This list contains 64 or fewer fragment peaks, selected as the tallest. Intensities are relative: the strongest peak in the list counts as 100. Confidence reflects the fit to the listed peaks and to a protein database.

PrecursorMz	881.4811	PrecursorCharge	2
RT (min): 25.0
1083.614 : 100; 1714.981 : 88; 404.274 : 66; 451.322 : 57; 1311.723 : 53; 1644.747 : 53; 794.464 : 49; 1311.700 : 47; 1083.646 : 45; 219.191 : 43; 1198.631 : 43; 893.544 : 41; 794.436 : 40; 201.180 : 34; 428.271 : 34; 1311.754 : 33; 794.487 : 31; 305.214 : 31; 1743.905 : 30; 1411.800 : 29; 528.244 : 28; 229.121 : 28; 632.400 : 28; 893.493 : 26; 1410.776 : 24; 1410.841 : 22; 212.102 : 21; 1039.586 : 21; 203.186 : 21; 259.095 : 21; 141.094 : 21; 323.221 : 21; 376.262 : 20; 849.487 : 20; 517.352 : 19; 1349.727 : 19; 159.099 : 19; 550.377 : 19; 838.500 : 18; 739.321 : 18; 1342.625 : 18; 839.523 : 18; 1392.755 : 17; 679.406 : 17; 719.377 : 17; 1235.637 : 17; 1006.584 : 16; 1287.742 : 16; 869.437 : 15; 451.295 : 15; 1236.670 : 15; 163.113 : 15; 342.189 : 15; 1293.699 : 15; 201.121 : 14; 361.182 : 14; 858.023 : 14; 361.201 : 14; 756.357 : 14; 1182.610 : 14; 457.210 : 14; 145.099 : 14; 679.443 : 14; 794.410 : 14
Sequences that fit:
* IDIANDNLVDEVK(+304.21) - high, 90%
PTMs: an iTRAQ 8-plex tag on K13; Cleavages seen: 8 of 12; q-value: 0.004; Precursor neutral mass: 1760.948 Da; Stretches of unproven order: I1-D2, I3-A4, N5-N7
Annotation: y1 451.32, y4 794.46, y5 893.54, intact tag 305.21, b2 229.12, y9 1349.73, y2 550.38, b7-NH3 739.32, b8 869.44, a2 201.12, b7 756.36, y3 679.44

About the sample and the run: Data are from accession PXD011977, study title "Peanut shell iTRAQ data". The sample analysed here came from Arachis hypogaea. Proteins were digested with trypsin. Mass spectrometer used: TripleTOF 5600.